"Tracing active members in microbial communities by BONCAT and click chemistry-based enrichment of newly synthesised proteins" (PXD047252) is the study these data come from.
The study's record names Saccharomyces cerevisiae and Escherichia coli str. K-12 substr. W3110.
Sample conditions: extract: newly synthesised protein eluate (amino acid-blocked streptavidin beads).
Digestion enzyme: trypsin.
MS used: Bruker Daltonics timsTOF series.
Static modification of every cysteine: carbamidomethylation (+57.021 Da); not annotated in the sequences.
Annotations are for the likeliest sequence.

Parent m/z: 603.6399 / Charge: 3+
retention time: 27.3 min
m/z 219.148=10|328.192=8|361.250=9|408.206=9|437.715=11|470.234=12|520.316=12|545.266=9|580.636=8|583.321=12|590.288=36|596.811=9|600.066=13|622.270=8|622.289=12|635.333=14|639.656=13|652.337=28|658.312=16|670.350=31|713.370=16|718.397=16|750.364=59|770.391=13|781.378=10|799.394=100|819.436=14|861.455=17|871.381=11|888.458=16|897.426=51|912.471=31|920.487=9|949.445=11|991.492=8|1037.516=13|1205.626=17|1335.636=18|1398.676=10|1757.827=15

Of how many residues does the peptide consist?
It has 16 residues.

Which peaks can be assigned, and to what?
799.394 (b(7)), 750.364 (y(7)), 897.426 (y(8)), 912.471 (b(8)), 670.350 (b(6)), 652.337 (b(6)-H2O), 635.333 (y(6)), 470.234 (b(4)), 583.321 (b(5)), 520.316 (y(5)), 781.378 (b(7)-H2O)

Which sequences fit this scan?
TRPDLSEIFDDSSKAK
Confidence: 0.99

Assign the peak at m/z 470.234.
The peak at m/z 470.234 comes from b(4), that is, the first 4 residues (TRPD), charge 1+.

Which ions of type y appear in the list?
y5, y6, y7 and y8.

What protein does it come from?
Phosphate acetyltransferase (pta, P0A9M8, Escherichia coli), residues 185 to 200.